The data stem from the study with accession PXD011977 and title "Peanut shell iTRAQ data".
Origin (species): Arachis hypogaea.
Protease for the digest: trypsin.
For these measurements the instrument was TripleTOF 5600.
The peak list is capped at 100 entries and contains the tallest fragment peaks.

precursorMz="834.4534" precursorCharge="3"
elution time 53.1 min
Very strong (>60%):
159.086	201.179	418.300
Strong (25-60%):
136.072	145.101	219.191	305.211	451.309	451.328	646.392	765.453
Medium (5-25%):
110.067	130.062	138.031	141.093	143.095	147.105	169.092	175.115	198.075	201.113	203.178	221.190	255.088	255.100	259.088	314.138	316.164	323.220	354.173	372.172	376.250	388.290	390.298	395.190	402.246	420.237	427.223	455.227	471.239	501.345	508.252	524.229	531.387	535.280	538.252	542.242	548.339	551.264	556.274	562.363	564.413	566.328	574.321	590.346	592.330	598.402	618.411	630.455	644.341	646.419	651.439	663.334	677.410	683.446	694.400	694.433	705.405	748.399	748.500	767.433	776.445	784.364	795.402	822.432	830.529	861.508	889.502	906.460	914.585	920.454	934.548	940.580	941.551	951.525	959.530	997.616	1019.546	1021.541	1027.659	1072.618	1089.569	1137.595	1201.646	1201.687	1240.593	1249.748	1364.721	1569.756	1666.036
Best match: (+304.21)-LPMPSELEYWWANEK(+304.21)
Assignment confidence: 99%
Elemental formula: C103[13C]14H173N25[15N]2O31S; Theoretical neutral mass: 2500.2922 Da; Precursor error: +18.4 ppm; Bond coverage: 10 of 14; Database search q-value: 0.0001; Neutral mass: 2500.338 Da
Assignments:
390.298,a1
418.300,b1
451.309,y1
562.363,y2-H2O
646.392,b3
694.400,y3
765.453,y4
951.525,y5
959.530,b6
1072.618,b7
1137.595,y6
1201.646,b8
1364.721,b9